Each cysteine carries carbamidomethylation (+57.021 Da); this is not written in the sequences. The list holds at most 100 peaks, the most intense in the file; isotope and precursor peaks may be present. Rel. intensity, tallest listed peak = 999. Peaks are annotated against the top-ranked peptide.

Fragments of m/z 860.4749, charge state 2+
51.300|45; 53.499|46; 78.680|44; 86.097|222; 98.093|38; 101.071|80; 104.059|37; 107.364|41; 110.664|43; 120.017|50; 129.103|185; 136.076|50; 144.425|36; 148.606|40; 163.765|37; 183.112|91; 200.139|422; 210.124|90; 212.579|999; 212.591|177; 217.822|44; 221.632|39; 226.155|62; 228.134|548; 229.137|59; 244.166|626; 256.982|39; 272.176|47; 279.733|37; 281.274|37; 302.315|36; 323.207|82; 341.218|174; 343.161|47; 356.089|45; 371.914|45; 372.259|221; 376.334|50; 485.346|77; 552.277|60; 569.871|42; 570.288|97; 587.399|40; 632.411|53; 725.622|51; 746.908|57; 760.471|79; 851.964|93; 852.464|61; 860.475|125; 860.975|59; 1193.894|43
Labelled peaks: y2 (244.166), b2 (228.134), a2 (200.139), immonium L/I (86.097), y3 (372.259), y1-H2O (129.103), b3 (341.218), precursor 2+ (860.475), b5 (570.288), precursor-NH3 2+ (851.964), b2-H2O (210.124), b3-H2O (323.207), a1 (101.071), y6 (760.471), y4 (485.346), y2-H2O (226.155), precursor-NH3 2+ 13C (852.464), b5-H2O (552.277), precursor 2+ 13C (860.975), b2 13C (229.137), y13 2+ (746.908), y5 (632.411), immonium Y (136.076), int IND (343.161)
Proposed peptide: QVINDGAYVQFLKPK (99%)
Calculated mass: 1718.9356 Da; Precursor mass error: -0.2 ppm; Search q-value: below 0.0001; Source protein: Large subunit ribosomal protein L10-like (CNAG_03739, J9VKV8); Protein positions: 189-203; Protein's organism: Cryptococcus neoformans; Residues the ladder does not order: Q1-V2, N4-D5, G6-V9, P14-K15

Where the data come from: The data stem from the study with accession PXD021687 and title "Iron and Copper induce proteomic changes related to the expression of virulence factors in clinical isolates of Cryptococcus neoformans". The sample was obtained from Cryptococcus neoformans VNI. Proteolysis: trypsin. Measurements were performed with Q Exactive HF as the instrument.